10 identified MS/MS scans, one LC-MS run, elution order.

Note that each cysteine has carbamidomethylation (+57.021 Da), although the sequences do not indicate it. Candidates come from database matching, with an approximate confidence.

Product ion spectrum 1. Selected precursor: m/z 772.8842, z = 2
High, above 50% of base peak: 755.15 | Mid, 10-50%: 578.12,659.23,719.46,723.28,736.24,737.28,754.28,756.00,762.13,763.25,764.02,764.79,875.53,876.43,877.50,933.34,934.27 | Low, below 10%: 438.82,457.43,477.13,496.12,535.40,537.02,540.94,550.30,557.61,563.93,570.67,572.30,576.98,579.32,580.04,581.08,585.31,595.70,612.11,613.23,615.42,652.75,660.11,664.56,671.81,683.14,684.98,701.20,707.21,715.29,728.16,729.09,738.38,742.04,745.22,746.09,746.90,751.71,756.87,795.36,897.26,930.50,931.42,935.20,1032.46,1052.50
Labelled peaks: y4 at 477.13 | y5 +T at 578.12 | y7 +AL at 762.13 | y9 +GN at 933.34 | y10 +V at 1032.46 | y14++ at 659.23 | y15++ +Q at 723.28 | b7 at 612.11 | y7-NH3 at 745.22 | b6-NH3 at 496.12 | y9 M+1 at 934.27
Suggested sequence: VQGGGNVGNALTCAAR
Chance of being right: 99%
Lower-ranked matches: -
Calculated monoisotopic mass: 1543.7525 Da
Measured neutral mass: 1543.754 Da

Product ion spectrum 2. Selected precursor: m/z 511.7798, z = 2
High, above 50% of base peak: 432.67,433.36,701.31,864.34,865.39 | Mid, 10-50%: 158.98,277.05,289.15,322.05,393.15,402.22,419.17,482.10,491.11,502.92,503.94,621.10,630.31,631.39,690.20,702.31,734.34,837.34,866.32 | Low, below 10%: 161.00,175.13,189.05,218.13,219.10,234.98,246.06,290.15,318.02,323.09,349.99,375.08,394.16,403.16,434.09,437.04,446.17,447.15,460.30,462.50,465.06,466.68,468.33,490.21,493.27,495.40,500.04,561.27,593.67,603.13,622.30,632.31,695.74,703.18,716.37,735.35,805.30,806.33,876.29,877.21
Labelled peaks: y2 +AK at 218.13 | y3 +A at 289.15 | y4 +I at 402.22 | y6 +DL at 630.31 | y7 +A at 701.31 | y8 +Y at 864.34 | y8++ at 432.67 | b2 +SA at 158.98 | b3 +Y at 322.05 | b4 +A at 393.15 | b6 +DL at 621.10 | b7 +I at 734.34 | b8 +A at 805.30 | b9 +A at 876.29 | b4-H2O at 375.08 | b6-H2O at 603.13 | b7-H2O at 716.37 | precursor-H2O++ at 502.92 | b4 M+1 at 394.16 | y4 M+1 at 403.16 | y6 M+1 at 631.39 | y7 M+1 at 702.31 | b7 M+1 at 735.35 | b8 M+1 at 806.33 | y8 M+1 at 865.39 | b9 M+1 at 877.21
Suggested sequence: SAYADLIAAK
Chance of being right: 99%
Lower-ranked matches: -
Calculated monoisotopic mass: 1021.5444 Da
Measured neutral mass: 1021.545 Da

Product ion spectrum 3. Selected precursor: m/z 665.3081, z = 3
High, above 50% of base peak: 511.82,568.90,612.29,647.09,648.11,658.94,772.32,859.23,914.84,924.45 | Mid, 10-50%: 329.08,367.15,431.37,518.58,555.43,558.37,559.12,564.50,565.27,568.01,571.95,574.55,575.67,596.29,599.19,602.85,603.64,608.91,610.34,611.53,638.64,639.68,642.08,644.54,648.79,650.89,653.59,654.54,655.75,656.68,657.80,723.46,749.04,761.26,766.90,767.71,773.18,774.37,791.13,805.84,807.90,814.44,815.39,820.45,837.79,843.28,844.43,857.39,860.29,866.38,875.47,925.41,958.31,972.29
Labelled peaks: y3 +GYK at 367.15 | y6 +NCM at 772.32 | y7 +S at 859.23 | y8 +I at 972.29 | b11++ at 511.82 | b12++ +I at 568.01 | b13++ +S at 612.29 | b15++ +NC at 749.04 | b16++ +M at 814.44 | b17++ +G at 843.28 | b18++ +Y at 924.45
Suggested sequence: AVHSGADLEAAISNCMGYK
Chance of being right: 98%
Lower-ranked matches: -
Calculated monoisotopic mass: 1992.9033 Da
Measured neutral mass: 1992.902 Da

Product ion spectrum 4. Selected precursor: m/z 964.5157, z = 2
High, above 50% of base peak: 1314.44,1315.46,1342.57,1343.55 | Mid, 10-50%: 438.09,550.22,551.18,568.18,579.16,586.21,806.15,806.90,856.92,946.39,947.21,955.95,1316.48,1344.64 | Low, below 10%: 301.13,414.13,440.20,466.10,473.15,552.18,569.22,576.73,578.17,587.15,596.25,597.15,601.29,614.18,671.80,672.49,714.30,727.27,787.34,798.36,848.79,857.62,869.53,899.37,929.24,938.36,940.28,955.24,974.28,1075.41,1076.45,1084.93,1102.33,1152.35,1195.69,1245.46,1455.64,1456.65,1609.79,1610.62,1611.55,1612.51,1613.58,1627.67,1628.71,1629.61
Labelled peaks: y4 at 414.13 | y9 at 798.36 | y11 +NY at 1075.41 | y13 +GL at 1245.46 | y14 +P at 1342.57 | y14++ at 671.80 | y15 +I at 1455.64 | b5 at 473.15 | b6 +I at 586.21 | b6-H2O at 568.18 | y3 or b3 at 301.13 | b17 or y17 at 1627.67 | precursor-H2O++ at 955.24 | b6 M+1 at 587.15 | y11 M+1 at 1076.45 | y14 M+1 at 1343.55 | y15 M+1 at 1456.65
Suggested sequence: QTAATIPGLNYGNAAALPGK
Chance of being right: 90%
Lower-ranked matches: -
Calculated monoisotopic mass: 1927.0163 Da
Measured neutral mass: 1927.017 Da

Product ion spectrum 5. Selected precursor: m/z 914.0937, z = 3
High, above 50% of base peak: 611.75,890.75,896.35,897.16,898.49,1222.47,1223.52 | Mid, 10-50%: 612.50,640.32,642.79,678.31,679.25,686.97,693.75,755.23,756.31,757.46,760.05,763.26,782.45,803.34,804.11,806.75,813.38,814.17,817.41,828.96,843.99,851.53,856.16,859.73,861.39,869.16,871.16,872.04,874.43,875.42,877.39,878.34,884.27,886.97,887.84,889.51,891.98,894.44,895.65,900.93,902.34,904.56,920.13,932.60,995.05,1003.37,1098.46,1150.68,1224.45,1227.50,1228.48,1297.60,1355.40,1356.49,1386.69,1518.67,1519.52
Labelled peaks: y5 at 640.32 | y6 +D at 755.23 | y10 at 1222.47 | y10++ at 611.75 | y11++ +Y at 693.75 | y21+++ at 871.16 | b8 at 1098.46 | b9 +E at 1227.50 | b10++ +G at 642.79 | b11 +A at 1355.40 | b11++ at 678.31 | b12 +Y at 1518.67 | b12++ at 760.05 | y10 M+1 at 1223.52 | b9 M+1 at 1228.48 | b11 M+1 at 1356.49 | b12 M+1 at 1519.52
Suggested sequence: ERPEFYFEEGAYPEQIDWLGHK
Chance of being right: 90%
Lower-ranked matches: -
Calculated monoisotopic mass: 2739.2605 Da
Measured neutral mass: 2739.259 Da

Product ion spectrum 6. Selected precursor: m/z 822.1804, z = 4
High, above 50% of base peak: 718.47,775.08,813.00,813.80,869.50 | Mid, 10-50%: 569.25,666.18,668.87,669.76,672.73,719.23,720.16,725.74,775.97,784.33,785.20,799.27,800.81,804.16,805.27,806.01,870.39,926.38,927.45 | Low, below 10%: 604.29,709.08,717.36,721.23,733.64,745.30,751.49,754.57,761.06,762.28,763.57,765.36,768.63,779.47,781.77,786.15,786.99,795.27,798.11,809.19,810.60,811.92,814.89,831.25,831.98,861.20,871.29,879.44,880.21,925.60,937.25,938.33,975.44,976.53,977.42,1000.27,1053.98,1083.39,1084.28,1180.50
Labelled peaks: y5 at 569.25 | y7 +DD at 799.27 | y13++ at 784.33 | y14++ +G at 813.00 | y15++ +L at 869.50 | y16++ +I at 926.38 | y17++ +V at 975.44 | b12++ at 668.87 | b13++ +V at 718.47 | b14++ or y20+++ at 775.08
Suggested sequence: VLQAVNPIKDEEVILGQYEGYKDDPTVPR
Chance of being right: 90%
Lower-ranked matches: -
Calculated monoisotopic mass: 3284.6929 Da
Measured neutral mass: 3284.692 Da

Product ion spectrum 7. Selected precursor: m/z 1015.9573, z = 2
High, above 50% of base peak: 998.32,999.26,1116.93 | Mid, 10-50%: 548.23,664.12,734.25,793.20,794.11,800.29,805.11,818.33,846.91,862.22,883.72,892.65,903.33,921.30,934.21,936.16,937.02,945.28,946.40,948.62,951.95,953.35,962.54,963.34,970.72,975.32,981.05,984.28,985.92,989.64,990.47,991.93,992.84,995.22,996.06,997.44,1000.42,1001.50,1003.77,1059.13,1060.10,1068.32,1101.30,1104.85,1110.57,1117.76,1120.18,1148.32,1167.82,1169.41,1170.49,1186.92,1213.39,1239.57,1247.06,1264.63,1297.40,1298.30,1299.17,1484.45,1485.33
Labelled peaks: y6 at 664.12 | y7 +E at 793.20 | y8 +Q at 921.30 | y9 +F at 1068.32 | y10 +T at 1169.41 | y11 +Q at 1297.40 | b5 at 548.23 | b6 +W at 734.25 | b7 +Q at 862.22 | b9 +TF at 1110.57 | y8-H2O at 903.33 | b8-H2O at 945.28 | y7 M+1 at 794.11 | y10 M+1 at 1170.49
Suggested sequence: ATDFIWQTFQETSDADR
Chance of being right: 90%
Lower-ranked matches: -
Calculated monoisotopic mass: 2029.9017 Da
Measured neutral mass: 2029.900 Da

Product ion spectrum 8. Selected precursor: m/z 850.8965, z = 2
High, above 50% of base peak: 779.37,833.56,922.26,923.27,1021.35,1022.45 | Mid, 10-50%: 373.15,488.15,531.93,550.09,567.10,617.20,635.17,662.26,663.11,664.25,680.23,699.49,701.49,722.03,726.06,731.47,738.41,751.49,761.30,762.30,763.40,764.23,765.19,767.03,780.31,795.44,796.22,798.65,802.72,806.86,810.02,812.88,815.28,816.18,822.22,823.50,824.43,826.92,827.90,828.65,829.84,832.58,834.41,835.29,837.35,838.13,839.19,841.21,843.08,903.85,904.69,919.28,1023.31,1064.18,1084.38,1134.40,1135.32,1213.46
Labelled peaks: y3 +PEK at 373.15 | y4 +D at 488.15 | y5 +E at 617.20 | y6 +F at 764.23 | y7 +A at 835.29 | y8 +S at 922.26 | y9 +V at 1021.35 | y10 +I at 1134.40 | b5 at 567.10 | b6 +I at 680.23 | b7 +V at 779.37 | b10 +SAF at 1084.38 | b11 +E at 1213.46 | b5-NH3 at 550.09 | b6-H2O at 662.26 | b6-NH3 at 663.11 | b7-H2O at 761.30 | b7-NH3 at 762.30 | b9-H2O at 919.28 | b6-NH3 M+1 at 664.25 | y6 M+1 at 765.19 | b7 M+1 at 780.31 | y8 M+1 at 923.27 | y10 M+1 at 1135.32
Suggested sequence: SYMNAIVSAFEDPEK
Chance of being right: 99%
Lower-ranked matches: -
Calculated monoisotopic mass: 1699.7763 Da
Measured neutral mass: 1699.778 Da

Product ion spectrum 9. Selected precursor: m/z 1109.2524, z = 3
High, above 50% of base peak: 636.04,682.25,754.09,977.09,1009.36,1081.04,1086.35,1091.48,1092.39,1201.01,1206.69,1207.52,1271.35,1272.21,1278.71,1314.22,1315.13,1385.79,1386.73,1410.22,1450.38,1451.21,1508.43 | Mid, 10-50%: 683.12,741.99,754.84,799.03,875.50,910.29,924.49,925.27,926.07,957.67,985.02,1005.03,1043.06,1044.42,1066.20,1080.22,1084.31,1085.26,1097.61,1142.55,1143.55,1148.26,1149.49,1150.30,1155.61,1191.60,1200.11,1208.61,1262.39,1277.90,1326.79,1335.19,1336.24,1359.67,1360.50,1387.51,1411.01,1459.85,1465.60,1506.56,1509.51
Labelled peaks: y7 at 875.50 | y10 +PGL at 1142.55 | y13++ +LVK at 741.99 | y21++ at 1149.49 | y22++ +D at 1206.69 | y23++ +E at 1271.35 | y24++ +Q at 1335.19 | y25++ +T at 1385.79 | y25+++ at 924.49 | y26++ +E at 1450.38 | y27++ +L at 1506.56 | y27+++ at 1005.03 | y29+++ +AL at 1066.20 | y23-H2O++ at 1262.39
Suggested sequence: EALLETQEDESEGADILLVKPGLPYLDVIR
Chance of being right: 90%
Lower-ranked matches: -
Calculated monoisotopic mass: 3324.7341 Da
Measured neutral mass: 3324.735 Da

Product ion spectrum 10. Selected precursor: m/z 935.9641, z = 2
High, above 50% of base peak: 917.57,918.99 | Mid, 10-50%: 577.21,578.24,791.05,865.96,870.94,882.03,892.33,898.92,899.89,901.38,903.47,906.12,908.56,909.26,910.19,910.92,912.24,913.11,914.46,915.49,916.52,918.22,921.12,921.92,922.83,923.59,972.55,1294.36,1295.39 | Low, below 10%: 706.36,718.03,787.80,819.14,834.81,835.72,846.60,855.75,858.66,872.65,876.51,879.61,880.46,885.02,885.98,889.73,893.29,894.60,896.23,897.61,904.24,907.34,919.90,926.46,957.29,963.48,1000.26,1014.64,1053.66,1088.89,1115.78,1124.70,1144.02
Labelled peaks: y4 at 577.21 | y5 +E at 706.36 | y6 +L at 819.14 | b8 at 921.12 | b11 +MLE at 1294.36 | y4 M+1 at 578.24 | b11 M+1 at 1295.39
Suggested sequence: DLVFFQNGMLEPWFK
Chance of being right: 90%
Lower-ranked matches: -
Calculated monoisotopic mass: 1869.9124 Da
Measured neutral mass: 1869.914 Da

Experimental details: Protease used: trypsin. Ions fragmented via CID. Fragment tolerance: 0.5 m/z.